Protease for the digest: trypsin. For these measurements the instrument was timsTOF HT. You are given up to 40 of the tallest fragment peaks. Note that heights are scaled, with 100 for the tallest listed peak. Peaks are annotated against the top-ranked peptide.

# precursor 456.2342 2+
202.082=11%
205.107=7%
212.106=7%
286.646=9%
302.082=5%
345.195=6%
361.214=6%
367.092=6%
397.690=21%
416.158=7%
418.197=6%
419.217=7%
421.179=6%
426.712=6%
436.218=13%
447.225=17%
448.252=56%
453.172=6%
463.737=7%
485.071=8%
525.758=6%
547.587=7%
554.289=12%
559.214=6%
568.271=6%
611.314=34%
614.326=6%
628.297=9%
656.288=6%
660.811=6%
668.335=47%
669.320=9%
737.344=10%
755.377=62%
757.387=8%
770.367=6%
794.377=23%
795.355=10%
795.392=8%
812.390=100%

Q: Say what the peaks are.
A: 361.214 y3, 448.252 y4, 611.314 y5, 668.335 y6, 755.377 y7, 812.390 y8, 737.344 b8, 794.377 y8-H2O, 795.355 y8-NH3, 397.690 y8-H2O²⁺, 447.225 p-H2O²⁺, 202.082 internal GSG

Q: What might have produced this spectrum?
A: VGSGYSSVR
Match probability: 0.99
Other contenders: n/a

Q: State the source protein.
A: alpha-1,2-Mannosidase (CHGG_09125, Q2GSC9), residues 480 to 488.

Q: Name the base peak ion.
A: The peak at m/z 812.390 is the ion y8, which here means the last 8 residues (GSGYSSVR), charge 1+.

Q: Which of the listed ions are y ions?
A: y3, y4, y5, y6, y7 and y8.